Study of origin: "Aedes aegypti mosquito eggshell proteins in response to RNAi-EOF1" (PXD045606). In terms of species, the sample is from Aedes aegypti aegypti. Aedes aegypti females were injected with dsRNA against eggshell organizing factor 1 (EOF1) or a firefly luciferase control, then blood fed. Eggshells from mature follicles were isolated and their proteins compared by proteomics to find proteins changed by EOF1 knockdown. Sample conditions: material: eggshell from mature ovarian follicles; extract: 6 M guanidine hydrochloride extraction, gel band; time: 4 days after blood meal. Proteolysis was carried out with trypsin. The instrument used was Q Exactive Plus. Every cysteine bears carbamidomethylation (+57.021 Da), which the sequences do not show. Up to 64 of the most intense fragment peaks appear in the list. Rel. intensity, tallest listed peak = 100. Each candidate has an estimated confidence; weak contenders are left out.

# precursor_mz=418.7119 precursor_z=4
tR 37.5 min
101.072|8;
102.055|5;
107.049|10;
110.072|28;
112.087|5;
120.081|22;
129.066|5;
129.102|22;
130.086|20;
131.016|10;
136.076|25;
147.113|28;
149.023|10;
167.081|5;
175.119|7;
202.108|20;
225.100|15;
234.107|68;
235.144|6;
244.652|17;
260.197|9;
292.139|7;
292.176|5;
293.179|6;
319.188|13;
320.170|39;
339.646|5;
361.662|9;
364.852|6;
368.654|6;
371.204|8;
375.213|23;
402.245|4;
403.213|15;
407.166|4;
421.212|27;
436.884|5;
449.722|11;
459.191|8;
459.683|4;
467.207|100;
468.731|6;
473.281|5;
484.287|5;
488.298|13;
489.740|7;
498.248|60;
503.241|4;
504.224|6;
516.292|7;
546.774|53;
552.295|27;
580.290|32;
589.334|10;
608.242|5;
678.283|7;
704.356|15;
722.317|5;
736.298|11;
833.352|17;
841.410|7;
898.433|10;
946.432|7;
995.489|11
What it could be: {"RYM(ox)LPPGHDSNQIK": "firm, 99%"}
Modifications: oxidation on M3 | Formula: C72H114N22O22S | Calculated mass: 1670.8199 Da | Taxon: Aedes aegypti | Order not shown by the fragments: R1-Y2, S10-Q12
What each peak is:
| m/z | ion |
|---|---|
| 147.113 | y1 |
| 260.197 | y2 |
| 589.334 | y5 |
| 704.356 | y6 |
| 841.410 | y7 |
| 421.212 | y7^2+ |
| 898.433 | y8 |
| 449.722 | y8^2+ |
| 995.489 | y9 |
| 498.248 | y9^2+ |
| 546.774 | y10^2+ |
| 364.852 | y10^3+ |
| 320.170 | b2 |
| 467.207 | b3 |
| 234.107 | b3^2+ |
| 580.290 | b4 |
| 129.102 | y1-18 |
| 130.086 | y1-17 |
| 484.287 | y4-18 |
| 489.740 | y9-17^2+ |
| 225.100 | b3-18^2+ |
| 516.292 | b4-64 |
| 292.176 | a2 |
| 552.295 | a4 |
| 292.139 | int. PGH |
| 407.166 | int. PGHD |
| 504.224 | int. PPGHD |
| 608.242 | int. PGHDSN |
| 101.072 | Imm-Q |
| 110.072 | Imm-H |
| 112.087 | Imm-R-17 |
| 136.076 | Imm-Y |